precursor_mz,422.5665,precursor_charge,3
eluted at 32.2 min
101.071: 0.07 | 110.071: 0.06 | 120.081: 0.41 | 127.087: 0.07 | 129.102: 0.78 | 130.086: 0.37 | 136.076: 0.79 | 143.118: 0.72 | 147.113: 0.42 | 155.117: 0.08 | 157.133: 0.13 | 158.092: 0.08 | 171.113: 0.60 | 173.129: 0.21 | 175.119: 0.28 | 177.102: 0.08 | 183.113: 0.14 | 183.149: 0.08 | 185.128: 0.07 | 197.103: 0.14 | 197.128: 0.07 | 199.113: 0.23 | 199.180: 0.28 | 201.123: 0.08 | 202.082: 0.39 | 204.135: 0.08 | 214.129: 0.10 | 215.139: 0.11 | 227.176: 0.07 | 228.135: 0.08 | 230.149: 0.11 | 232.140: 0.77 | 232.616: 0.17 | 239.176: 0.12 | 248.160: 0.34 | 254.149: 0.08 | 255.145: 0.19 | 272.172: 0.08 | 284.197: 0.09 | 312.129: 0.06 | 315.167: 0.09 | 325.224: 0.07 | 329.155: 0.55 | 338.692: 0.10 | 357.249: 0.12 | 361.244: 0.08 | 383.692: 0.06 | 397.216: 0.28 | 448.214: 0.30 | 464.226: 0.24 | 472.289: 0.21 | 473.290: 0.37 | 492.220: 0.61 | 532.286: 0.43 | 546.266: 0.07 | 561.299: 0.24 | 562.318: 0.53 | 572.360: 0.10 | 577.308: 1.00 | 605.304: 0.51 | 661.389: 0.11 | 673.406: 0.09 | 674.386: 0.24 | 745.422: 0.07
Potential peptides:
1. GRDYLVSNLTK: very high
Mods: none; Monoisotopic mass: 1264.6776 Da; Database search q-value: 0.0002; Protein's organism: Priestia megaterium
Explained peaks: {"147.113": "y1", "248.160": "y2", "361.244": "y3", "562.318": "y5", "661.389": "y6", "214.129": "b2", "329.155": "b3", "492.220": "b4", "605.304": "b5", "129.102": "y1-H2O", "130.086": "y1-NH3", "230.149": "y2-H2O", "197.103": "b2-NH3", "312.129": "b3-NH3", "464.226": "a4", "577.308": "a5", "315.167": "internal SNL", "136.076": "imm. Y"}

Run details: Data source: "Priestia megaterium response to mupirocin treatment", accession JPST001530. Organism: Priestia megaterium NBRC 15308 = ATCC 14581. Recorded for this sample: strain: NBRC 15308 (ATCC 14581). The sample was digested using trypsin. Analysis was carried out on Q Exactive.